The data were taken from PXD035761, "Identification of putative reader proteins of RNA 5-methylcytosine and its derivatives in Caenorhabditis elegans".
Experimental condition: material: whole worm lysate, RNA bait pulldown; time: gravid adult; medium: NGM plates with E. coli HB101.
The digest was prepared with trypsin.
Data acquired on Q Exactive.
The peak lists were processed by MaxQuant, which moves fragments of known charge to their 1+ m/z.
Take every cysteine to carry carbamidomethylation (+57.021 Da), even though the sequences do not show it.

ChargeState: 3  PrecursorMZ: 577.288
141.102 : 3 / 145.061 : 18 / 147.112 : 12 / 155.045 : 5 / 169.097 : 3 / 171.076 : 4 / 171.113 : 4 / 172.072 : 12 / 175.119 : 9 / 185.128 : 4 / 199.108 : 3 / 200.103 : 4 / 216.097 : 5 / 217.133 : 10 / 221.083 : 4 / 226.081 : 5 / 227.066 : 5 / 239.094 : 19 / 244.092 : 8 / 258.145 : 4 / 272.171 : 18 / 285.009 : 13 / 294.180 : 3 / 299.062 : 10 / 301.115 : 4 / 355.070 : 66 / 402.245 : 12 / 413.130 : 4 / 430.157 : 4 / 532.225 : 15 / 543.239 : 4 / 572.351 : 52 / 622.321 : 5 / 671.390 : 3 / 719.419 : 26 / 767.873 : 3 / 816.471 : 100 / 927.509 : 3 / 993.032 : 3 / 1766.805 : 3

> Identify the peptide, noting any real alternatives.
GNEEIQDQPFGIQVR, probability 99%

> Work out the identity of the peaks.
y1 175.119
y3 402.245
y5 572.351
y6 719.419
y7 816.471
b2 172.072
b3 301.115
b4 430.157
b5 543.239
y8-NH3 927.509
b2-NH3 155.045
b4-NH3 413.130
int(GI) 171.113
int(NE-CO) 216.097
int(NE-H2O) 226.081
int(NE) 244.092

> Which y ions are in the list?
y1, y3, y5, y6 and y7.

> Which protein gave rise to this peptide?
CBF1-interacting co-repressor CIR N-terminal domain-containing protein (cir-1, G5EBE3), residues 106 to 120.